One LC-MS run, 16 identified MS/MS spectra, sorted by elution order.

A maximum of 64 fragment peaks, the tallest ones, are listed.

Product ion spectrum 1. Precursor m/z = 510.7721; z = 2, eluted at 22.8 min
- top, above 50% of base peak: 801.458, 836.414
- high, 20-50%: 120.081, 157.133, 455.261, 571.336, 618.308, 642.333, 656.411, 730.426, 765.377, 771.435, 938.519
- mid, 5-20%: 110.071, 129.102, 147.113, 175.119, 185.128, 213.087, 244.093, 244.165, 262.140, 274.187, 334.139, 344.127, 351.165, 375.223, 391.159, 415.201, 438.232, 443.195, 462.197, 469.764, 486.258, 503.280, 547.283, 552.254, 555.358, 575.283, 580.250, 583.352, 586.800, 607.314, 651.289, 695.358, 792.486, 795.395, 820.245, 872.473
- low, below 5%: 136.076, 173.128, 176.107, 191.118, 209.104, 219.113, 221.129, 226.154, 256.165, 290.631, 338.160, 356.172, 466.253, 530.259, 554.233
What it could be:
#1 AIAFDQIDK [99%]
Mods: none
Error: +0.9 ppm
Residues whose order the peaks leave open: A1-I2
Fragment assignments:
imm(F): 120.081
y1-H2O: 129.102
y1: 147.113
a2: 157.133
b2: 185.128
b3: 256.165
y2: 262.140
internal-AFD: 334.139
y3: 375.223
internal-FDQ: 391.159
internal-AFDQ: 462.197
y4-NH3: 486.258
y4: 503.280
y5: 618.308
y6: 765.377
y7: 836.414
Another precursor seems to contribute: FPDMVHAFKPNPK (3+), giving y2 244.165, y4 455.261, y5 583.352, y6 730.426, y7 801.458, y8 938.519

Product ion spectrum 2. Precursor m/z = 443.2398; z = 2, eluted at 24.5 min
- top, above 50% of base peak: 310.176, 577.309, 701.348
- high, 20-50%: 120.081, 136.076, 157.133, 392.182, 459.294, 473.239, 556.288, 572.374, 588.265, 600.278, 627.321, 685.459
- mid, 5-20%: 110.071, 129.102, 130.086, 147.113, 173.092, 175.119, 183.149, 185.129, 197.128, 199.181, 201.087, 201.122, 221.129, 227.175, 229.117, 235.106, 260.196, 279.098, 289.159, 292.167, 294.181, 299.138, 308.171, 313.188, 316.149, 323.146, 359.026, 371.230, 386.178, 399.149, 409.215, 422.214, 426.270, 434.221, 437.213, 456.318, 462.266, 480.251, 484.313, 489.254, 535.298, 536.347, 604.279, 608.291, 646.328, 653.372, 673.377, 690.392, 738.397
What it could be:
#1 ALLDYYK [99%]
Mods: none
Error: +0.8 ppm
Residues whose order the peaks leave open: A1-L2
Fragment assignments:
y1-H2O: 129.102
y1-NH3: 130.086
imm(Y): 136.076
y1: 147.113
a2: 157.133
b2: 185.129
y2-H2O: 292.167
y2: 310.176
internal-LDY: 392.182
y3: 473.239
y4: 588.265
y5: 701.348

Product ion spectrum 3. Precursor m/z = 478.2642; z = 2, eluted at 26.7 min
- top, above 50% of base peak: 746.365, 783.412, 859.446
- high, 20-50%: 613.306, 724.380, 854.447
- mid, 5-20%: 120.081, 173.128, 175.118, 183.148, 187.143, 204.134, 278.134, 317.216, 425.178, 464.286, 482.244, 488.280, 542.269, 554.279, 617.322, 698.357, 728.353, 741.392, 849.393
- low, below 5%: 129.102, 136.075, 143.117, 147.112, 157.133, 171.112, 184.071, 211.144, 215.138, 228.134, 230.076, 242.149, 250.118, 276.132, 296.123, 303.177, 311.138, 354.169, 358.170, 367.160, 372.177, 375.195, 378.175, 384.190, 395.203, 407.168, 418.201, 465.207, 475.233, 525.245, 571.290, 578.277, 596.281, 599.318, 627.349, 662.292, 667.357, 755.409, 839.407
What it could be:
#1 TLNYFIGK [90%]
Mods: none
Error: -3.8 ppm
Residues whose order the peaks leave open: T1-L2
Fragment assignments:
imm(F): 120.081
y1-H2O: 129.102
imm(Y): 136.075
y1: 147.112
a2: 187.143
y2: 204.134
b2: 215.138
y3: 317.216
y4: 464.286
y5: 627.349
y6: 741.392

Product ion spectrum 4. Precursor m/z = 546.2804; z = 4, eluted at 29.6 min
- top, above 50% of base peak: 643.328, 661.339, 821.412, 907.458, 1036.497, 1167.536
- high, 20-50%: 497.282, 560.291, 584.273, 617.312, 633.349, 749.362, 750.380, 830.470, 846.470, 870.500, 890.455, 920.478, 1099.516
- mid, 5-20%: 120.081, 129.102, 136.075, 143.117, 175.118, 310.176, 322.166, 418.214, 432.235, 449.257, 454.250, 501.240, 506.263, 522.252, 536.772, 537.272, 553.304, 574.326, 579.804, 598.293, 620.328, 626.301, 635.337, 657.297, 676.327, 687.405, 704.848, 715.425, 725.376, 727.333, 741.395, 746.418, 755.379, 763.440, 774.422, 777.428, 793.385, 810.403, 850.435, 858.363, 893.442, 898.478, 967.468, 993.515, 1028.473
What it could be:
#1 RQFQTIAGLMEGTARPDYK [99%]
Mods: none
Error: -3.5 ppm
Residues whose order the peaks leave open: R1-F3, A7-L9, T13-R15, P16-D17, Y18-K19
Fragment assignments:
imm(F): 120.081
y1-H2O: 129.102
imm(Y): 136.075
y2: 310.176
b5-H2O(2+): 322.166
b3: 432.235
y4: 522.252
b4: 560.291
y10(2+): 584.273
b5-H2O: 643.328
b5: 661.339
y13(2+): 704.848
b6: 774.422
y7: 850.435
y8: 907.458
y9: 1036.497
y10: 1167.536

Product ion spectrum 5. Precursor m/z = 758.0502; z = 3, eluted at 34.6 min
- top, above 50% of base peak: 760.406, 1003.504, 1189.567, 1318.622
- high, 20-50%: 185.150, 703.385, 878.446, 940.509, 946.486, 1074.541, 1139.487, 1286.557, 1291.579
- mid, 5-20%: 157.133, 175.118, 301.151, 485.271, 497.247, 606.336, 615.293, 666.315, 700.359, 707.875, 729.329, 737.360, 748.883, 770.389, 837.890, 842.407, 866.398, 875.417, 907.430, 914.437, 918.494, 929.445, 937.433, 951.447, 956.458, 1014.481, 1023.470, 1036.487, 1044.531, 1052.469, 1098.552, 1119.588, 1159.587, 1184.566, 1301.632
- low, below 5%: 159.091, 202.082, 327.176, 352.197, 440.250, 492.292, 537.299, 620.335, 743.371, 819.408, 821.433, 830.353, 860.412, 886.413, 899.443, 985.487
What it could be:
#1 AISNVINNKEDAGWGPNAVFR [99%]
Mods: none
Error: -4.8 ppm
Residues whose order the peaks leave open: A1-V5, N7-K9, A18-F20
Fragment assignments:
a2: 157.133
imm(W): 159.091
y1: 175.118
internal-SN: 202.082
internal-SNV: 301.151
y6(2+): 352.197
b5: 485.271
y4: 492.292
y5: 606.336
y6: 703.385
y7-NH3: 743.371
y7: 760.406
y15(2+): 837.890
y8: 946.486
y9: 1003.504
y10: 1074.541
y11: 1189.567
y12: 1318.622

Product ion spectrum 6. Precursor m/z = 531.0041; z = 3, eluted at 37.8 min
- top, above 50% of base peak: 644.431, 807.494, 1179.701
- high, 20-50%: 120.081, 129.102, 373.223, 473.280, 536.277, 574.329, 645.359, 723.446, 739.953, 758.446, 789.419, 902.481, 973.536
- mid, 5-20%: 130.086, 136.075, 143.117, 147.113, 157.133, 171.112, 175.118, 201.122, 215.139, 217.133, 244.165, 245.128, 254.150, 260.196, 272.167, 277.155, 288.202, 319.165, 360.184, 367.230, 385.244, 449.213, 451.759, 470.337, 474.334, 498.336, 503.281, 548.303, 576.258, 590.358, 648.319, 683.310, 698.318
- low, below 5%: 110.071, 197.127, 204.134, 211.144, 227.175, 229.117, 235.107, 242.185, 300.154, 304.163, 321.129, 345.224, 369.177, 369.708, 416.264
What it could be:
#1 LGIKPFKYGLTLLK [99%]
Mods: none
Error: -0.3 ppm
Residues whose order the peaks leave open: L1-G2, I3-K4, P5-K7, G9-L12
Fragment assignments:
imm(F): 120.081
y1-H2O: 129.102
y1-NH3: 130.086
imm(Y): 136.075
a2: 143.117
y1: 147.113
b2: 171.112
y2-H2O: 242.185
y2: 260.196
internal-KPF: 373.223
internal-GLTL: 385.244
y10(2+): 590.358
y6: 644.431
y7: 807.494
y10: 1179.701

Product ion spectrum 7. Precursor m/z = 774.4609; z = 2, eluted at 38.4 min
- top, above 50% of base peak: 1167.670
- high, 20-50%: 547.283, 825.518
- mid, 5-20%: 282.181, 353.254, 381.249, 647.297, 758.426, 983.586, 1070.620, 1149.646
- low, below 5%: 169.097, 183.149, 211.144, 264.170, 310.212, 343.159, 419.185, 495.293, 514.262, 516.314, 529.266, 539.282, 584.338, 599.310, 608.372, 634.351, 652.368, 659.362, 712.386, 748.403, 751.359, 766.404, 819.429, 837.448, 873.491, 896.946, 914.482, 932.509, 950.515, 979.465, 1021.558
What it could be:
#1 APLVPSGTPVINALAK [90%]
Mods: none
Error: -0.7 ppm
Residues whose order the peaks leave open: A1-P2, G7-T8, P9-I11, N12-K16
Fragment assignments:
b2: 169.097
internal-PL-CO: 183.149
internal-PL: 211.144
b3-H2O: 264.170
b3: 282.181
internal-PLV: 310.212
internal-PSGT: 343.159
a4: 353.254
b4: 381.249
internal-PVINA: 495.293
y5: 516.314
internal-PSGTPV: 539.282
y12(2+): 584.338
internal-PVINAL: 608.372
y8: 825.518
y10: 983.586
y11: 1070.620
y12: 1167.670

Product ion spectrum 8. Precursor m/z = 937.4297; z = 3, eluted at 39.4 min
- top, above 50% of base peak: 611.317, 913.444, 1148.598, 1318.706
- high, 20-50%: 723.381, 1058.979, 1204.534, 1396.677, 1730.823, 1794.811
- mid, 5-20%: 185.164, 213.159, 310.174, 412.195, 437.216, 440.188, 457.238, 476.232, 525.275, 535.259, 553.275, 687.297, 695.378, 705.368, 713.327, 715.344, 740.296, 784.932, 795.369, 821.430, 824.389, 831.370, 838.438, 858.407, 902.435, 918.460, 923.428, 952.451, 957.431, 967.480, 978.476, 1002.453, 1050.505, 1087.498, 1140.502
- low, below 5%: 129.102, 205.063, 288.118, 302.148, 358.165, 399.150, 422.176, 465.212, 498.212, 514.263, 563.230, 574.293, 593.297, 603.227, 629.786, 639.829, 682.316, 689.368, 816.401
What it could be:
#1 LVEDTAWHPIM[+15.9949]EEEM[+15.9949]ENLPGFYK [90%]
Mods: oxidation on M11 and oxidation on M15
Error: +2.0 ppm
Residues whose order the peaks leave open: L1-V2, E3-H8, P9-M15, N17-L18, G20-F21, Y22-K23
Fragment assignments:
y1-H2O: 129.102
a2: 185.164
b2: 213.159
y2: 310.174
y4: 514.263
y5: 611.317
y7: 838.438
b8: 952.451
y8: 967.480
b19-NH3(2+): 1140.502
y15-CH4SO: 1794.811

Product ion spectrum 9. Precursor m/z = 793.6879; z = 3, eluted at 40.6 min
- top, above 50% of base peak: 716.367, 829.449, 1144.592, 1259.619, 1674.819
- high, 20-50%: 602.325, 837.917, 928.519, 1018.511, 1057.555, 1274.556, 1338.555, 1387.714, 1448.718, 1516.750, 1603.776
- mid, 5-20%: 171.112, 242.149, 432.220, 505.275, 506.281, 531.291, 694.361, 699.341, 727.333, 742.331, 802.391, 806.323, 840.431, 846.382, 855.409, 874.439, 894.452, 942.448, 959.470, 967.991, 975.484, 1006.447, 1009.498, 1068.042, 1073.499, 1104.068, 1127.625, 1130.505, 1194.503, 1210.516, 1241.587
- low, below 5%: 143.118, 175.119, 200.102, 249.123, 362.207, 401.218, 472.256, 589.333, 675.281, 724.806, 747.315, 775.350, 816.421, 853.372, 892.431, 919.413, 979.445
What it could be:
#1 AQADLIDWQGSGMSIMEM[+15.9949]SHR [85%]
#2 none of these [15%]
Mods: oxidation on M18
Error: -1.5 ppm
Residues whose order the peaks leave open: A1-Q2, A3-Q9, G10-S11, G12-M13, E17-H20
Fragment assignments:
y1: 175.119
b2: 200.102
y5: 675.281
y13-H2O(2+): 724.806
y6-CH4SO: 742.331
y6: 806.323
y7-CH4SO: 855.409
y7: 919.413
y8-CH4SO: 942.448
y8: 1006.447
y10-CH4SO: 1130.505
y10: 1194.503
y12-CH4SO: 1274.556
y12: 1338.555

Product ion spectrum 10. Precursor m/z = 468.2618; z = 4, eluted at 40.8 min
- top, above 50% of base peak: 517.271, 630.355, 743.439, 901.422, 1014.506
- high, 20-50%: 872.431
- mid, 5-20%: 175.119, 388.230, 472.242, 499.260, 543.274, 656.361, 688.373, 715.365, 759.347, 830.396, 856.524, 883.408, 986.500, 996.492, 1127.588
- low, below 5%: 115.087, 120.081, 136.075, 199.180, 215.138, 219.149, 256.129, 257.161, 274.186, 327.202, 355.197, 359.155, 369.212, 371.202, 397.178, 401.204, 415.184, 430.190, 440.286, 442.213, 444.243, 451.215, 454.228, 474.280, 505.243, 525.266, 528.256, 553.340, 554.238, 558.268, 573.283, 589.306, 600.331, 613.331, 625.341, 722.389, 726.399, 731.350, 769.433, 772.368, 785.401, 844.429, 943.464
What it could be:
#1 AASELKDGEILLLENVR [99%]
Mods: none
Error: -1.4 ppm
Residues whose order the peaks leave open: A1-E4, G8-E9
Fragment assignments:
a2: 115.087
y1: 175.119
y2-NH3: 257.161
y2: 274.186
b4: 359.155
y3-NH3: 371.202
y3: 388.230
internal-ASEL: 401.204
internal-DGEI: 415.184
internal-KDGE: 430.190
b9-H2O(2+): 442.213
a5: 444.243
b9(2+): 451.215
b5-H2O: 454.228
b5: 472.242
y4-H2O: 499.260
y4: 517.271
b6: 600.331
y5-NH3: 613.331
y5: 630.355
b7: 715.365
y6: 743.439
y7: 856.524
b9-H2O: 883.408
b9: 901.422
b10-H2O: 996.492
b10: 1014.506
b11: 1127.588

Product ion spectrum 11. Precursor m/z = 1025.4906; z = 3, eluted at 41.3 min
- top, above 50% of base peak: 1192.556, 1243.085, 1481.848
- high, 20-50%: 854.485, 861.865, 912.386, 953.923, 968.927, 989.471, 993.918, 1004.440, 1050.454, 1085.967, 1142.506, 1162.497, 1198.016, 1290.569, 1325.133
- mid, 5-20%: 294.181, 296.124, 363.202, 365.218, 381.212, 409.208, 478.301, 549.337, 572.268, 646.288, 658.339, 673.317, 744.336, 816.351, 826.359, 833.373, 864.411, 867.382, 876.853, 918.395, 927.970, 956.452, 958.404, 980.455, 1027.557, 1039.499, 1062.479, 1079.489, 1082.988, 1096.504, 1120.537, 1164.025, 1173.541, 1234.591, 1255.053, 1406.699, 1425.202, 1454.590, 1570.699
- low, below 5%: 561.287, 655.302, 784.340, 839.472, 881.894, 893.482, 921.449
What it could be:
#1 EPSLYTGSYVHDRYPDATEC[+57.0215]AIAIAFK [90%]
Mods: carbamidomethylation on C20
Error: +0.3 ppm
Residues whose order the peaks leave open: E1-Y5, G7-S8, Y9-V10, D12-Y14, P15-E19, C20-I22, F26-K27
Fragment assignments:
y2: 294.181
b3-H2O: 296.124
y3: 365.218
b4-H2O: 409.208
y4: 478.301
y5: 549.337
b5-H2O: 572.268
b6-H2O: 673.317
b13-H2O(2+): 744.336
b14-NH3(2+): 826.359
y8: 893.482
y17(2+): 989.471
b10-H2O: 1079.489
b19-NH3(2+): 1082.988
y19(2+): 1120.537
b20-H2O(2+): 1162.497
y21(2+): 1192.556
b21-H2O(2+): 1198.016
b11: 1234.591
y22(2+): 1243.085
b22-NH3(2+): 1255.053
b23-NH3(2+): 1290.569
y13: 1406.699

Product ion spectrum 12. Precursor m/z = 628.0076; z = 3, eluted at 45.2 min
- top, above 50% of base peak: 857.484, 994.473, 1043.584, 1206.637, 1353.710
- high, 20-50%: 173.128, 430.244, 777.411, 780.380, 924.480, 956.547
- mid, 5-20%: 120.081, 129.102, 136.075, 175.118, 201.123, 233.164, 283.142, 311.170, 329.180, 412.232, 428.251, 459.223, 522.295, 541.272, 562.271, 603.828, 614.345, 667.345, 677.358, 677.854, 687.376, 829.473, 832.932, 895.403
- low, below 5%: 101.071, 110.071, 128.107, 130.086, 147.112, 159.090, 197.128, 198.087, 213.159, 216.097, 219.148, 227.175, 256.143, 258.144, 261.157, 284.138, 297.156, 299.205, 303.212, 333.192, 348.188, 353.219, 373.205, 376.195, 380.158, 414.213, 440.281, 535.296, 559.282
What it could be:
#1 TVQSIFYSVGLKEPWK [99%]
Mods: none
Error: -1.4 ppm
Residues whose order the peaks leave open: T1-V2, S4-I5, G10-L11
Fragment assignments:
imm(Q): 101.071
imm(F): 120.081
y1-H2O: 129.102
y1-NH3: 130.086
imm(Y): 136.075
y1: 147.112
imm(W): 159.090
a2: 173.128
internal-QS-H2O: 198.087
b2: 201.123
internal-QS: 216.097
internal-IF-CO: 233.164
internal-PW-CO: 256.143
internal-KE: 258.144
internal-IF: 261.157
internal-PW: 284.138
internal-GLK: 299.205
b3-H2O: 311.170
b3: 329.180
y2: 333.192
internal-SIF: 348.188
y3-H2O: 412.232
internal-VQSI: 428.251
y3: 430.244
y9(2+): 522.295
y4-H2O: 541.272
y4: 559.282
y10(2+): 603.828
y11(2+): 677.358
y5: 687.376
y13(2+): 777.411
y14-NH3(2+): 832.932
y7: 857.484
y8: 956.547
y9: 1043.584
y10: 1206.637
y11: 1353.710

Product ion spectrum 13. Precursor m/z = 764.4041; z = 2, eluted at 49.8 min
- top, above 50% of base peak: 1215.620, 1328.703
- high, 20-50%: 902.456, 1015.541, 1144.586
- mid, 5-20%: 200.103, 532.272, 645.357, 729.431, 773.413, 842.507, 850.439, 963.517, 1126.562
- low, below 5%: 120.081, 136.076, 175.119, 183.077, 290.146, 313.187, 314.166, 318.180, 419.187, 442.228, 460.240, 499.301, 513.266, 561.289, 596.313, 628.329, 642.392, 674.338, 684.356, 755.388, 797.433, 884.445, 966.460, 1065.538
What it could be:
#1 AQIAELEQLLEDR [99%]
Mods: none
Error: -0.3 ppm
Residues whose order the peaks leave open: A1-Q2
Fragment assignments:
y1: 175.119
b2-NH3: 183.077
b2: 200.103
y2: 290.146
b3: 313.187
y3: 419.187
internal-QIAE: 442.228
b5: 513.266
y4: 532.272
y5-NH3: 628.329
y5: 645.357
b7: 755.388
y6: 773.413
y7-H2O: 884.445
y7: 902.456
y8: 1015.541
y9-H2O: 1126.562
y9: 1144.586
y10: 1215.620
y11: 1328.703

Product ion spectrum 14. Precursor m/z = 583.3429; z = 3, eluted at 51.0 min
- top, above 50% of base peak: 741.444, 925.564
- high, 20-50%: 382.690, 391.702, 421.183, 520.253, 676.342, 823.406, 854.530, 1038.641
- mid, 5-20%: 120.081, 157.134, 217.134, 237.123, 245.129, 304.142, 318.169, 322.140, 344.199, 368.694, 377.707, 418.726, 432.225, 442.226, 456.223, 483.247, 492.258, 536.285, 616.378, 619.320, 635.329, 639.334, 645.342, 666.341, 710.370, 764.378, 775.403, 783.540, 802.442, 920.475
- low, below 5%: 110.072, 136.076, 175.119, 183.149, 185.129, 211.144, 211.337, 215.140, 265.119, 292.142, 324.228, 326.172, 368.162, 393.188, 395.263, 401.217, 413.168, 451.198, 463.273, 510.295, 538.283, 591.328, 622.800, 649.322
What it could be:
#1 AIAEDPLLALPMLKPR [90%]
Mods: none
Error: +0.1 ppm
Residues whose order the peaks leave open: A1-I2, A3-L7, P11-P15
Fragment assignments:
a2: 157.134
y1: 175.119
b2: 185.129
internal-PLL: 324.228
internal-DPL: 326.172
internal-PLLA: 395.263
internal-AEDP: 413.168
y11-NH3(2+): 616.378
b7: 710.370
y6: 741.444
y7: 854.530
y8: 925.564
y9: 1038.641

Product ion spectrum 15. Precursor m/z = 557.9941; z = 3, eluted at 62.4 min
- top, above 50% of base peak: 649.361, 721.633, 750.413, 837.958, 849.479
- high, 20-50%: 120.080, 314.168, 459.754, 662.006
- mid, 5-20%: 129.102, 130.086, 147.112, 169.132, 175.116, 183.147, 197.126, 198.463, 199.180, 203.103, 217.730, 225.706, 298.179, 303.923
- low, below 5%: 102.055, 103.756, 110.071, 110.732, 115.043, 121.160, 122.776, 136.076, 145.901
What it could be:
#1 TTPIPVTIVTGFLGAGK [90%]
Mods: none
Error: -0.1 ppm
Residues whose order the peaks leave open: P3-I8, G11-G16
Fragment assignments:
imm(F): 120.080
y1-H2O: 129.102
y1-NH3: 130.086
y1: 147.112
internal-PV-CO: 169.132
internal-PV: 197.126
b2: 203.103
y7: 649.361
y8: 750.413
y9: 849.479

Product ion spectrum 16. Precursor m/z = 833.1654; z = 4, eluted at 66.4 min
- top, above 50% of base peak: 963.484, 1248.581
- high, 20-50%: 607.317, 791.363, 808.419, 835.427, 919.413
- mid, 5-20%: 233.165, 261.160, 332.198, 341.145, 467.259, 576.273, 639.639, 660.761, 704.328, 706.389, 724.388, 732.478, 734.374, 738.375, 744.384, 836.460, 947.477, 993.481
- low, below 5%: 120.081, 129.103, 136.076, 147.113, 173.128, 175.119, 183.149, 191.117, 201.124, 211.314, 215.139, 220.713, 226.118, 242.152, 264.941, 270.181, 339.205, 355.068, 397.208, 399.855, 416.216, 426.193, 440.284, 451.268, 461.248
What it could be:
#1 [+42.0106]-ASPQLQAVITSPENFETLIDTLQSQDNTAR [90%]
Mods: acetylation on the N-terminus
Error: -2.9 ppm
Residues whose order the peaks leave open: A1-Q4, L5-A7, V8-I19, D20-L22, N27-A29
Fragment assignments:
imm(F): 120.081
y1: 175.119
internal-PQL: 339.205
internal-PEN: 341.145
b4: 426.193
y4: 461.248
internal-PQLQ: 467.259
y5: 576.273
y6: 704.328
b7: 738.375
y7: 791.363
y8: 919.413
y11: 1248.581

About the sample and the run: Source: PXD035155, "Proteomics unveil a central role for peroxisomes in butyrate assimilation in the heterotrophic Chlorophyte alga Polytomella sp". The origin of the sample is Polytomella sp. SAG 198.80. The sample: strain: SAG 198.80; material: cells; medium: HBP medium with butyrate (1 gC/L); time: exponential growth phase. Proteins were subjected to digestion with trypsin. Acquisition instrument: Q Exactive HF.